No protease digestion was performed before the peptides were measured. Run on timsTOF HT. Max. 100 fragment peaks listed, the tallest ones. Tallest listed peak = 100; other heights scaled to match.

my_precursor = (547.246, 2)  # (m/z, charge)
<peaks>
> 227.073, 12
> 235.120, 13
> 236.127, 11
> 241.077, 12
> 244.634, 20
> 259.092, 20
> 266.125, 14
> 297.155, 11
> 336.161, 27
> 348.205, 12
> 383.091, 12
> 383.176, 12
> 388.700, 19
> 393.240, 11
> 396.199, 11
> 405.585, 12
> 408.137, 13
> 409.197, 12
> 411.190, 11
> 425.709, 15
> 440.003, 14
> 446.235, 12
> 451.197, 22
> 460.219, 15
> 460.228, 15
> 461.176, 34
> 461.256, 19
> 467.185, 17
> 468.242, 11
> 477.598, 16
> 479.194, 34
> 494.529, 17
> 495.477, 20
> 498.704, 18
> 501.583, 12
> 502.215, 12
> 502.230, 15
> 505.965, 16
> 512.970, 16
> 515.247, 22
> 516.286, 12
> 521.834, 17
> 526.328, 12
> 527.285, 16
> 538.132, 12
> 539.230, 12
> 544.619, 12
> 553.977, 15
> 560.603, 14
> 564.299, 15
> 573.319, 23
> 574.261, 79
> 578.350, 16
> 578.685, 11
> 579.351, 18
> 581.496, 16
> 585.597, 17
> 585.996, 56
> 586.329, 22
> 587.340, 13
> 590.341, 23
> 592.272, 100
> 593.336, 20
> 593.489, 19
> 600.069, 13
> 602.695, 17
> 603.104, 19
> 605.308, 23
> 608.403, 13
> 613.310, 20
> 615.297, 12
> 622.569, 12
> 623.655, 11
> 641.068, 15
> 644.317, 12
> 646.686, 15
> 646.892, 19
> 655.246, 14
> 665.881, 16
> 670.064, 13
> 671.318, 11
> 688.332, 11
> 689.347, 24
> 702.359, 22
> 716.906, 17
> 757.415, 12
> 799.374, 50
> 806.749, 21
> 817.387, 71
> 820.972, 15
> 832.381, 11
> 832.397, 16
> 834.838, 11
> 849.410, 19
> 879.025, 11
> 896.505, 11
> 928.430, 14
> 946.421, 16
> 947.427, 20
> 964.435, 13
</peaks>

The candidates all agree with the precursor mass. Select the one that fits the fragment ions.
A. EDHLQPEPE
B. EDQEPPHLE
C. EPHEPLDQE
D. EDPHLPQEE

D, peptide EDPHLPQEE. Count of matched b and y ions: 3 for A, 3 for B, 2 for C and 9 for D.

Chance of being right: 99%
Labelled peaks: 259.09 (y2-18), 336.16 (b6-18^2), 348.21 (PHL internal), 409.20 (b7^2), 451.20 (a4), 461.18 (b4-18), 468.24 (LPQE internal), 479.19 (b4), 502.22 (y4), 574.26 (b5-18), 592.27 (b5), 615.30 (y5), 671.32 (b6-18), 702.36 (PHLPQE internal), 799.37 (b7-18), 817.39 (b7), 832.38 (y7-17), 849.41 (y7), 946.42 (b8), 964.44 (y8)